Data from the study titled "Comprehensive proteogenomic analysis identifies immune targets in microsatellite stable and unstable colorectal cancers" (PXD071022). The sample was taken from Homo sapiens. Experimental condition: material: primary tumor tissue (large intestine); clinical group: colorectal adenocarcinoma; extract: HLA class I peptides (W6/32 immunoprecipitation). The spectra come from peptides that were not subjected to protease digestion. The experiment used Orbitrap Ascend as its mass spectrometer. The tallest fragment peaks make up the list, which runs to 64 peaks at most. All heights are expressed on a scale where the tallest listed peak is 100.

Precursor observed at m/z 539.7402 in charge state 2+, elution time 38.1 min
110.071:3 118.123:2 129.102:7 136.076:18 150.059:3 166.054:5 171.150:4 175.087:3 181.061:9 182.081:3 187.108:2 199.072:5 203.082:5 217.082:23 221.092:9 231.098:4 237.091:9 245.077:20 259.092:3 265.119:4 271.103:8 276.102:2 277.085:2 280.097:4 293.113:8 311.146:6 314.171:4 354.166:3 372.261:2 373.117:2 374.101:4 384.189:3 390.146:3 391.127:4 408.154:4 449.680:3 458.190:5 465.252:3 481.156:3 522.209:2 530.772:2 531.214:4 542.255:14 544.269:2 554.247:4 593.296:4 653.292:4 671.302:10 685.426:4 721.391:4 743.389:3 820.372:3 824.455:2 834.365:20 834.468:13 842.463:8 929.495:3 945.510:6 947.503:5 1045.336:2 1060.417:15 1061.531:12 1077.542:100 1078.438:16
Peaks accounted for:
  166.054 y1 +M(ox)
  280.097 y2 +N
  408.154 y3 +Q
  820.372 y7
  259.092 b2 +EE
  390.146 y3-H2O
  391.127 y3-NH3
  354.166 b3-H2O
  554.247 b5-H2O
  231.098 a2
Call: EELEAVQNM(ox) (confidence 90%)
Formula: C43H71N11O19S
Calculated mass: 1077.4648 Da
Explained intensity: 8%
Bond coverage: 4 of 8
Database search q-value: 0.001
Neutral mass: 1077.466 Da
Order taken from the database: L3-V6
Probably mixed in: DELKKEVSM (2+), giving y1 150.059, y2 237.091, b2 245.077, y5 593.296, y6 721.391, b6 743.389, b7 842.463, b8 929.495